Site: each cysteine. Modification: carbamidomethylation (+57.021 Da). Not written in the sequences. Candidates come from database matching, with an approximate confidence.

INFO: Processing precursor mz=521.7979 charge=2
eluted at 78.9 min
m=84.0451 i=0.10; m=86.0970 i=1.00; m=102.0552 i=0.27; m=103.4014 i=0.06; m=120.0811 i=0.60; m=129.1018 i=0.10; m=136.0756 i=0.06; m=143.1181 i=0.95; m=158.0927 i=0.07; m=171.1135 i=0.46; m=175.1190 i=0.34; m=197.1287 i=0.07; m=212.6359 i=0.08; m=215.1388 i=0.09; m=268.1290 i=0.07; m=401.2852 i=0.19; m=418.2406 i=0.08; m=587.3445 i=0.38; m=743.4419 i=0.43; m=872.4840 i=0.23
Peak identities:
175.1190  y1 +R
401.2852  y3 +LL
587.3445  y5 +AD
743.4419  y7 +GV
872.4840  y8 +E
171.1135  b2 +GL
158.0927  y1-NH3
143.1181  a2
84.0451  imm E-H2O
86.0970  imm L/I
102.0552  imm E
Putative peptide: GLEGVADLLR (0.99)
Modified residues: none
Theoretical neutral mass: 1041.5819 Da
Error: -0.6 ppm
Cleavages seen: 5 of 9
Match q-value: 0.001
Measured neutral mass: 1041.581 Da
Residues the ladder does not order: G1-L2, G4-V5, A6-D7

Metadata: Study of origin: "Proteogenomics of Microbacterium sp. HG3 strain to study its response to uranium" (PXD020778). Sample species: Microbacterium sp. Sample details: strain: HG3. Peptides were generated by digestion with trypsin. Note that the instrument was Q Exactive HF.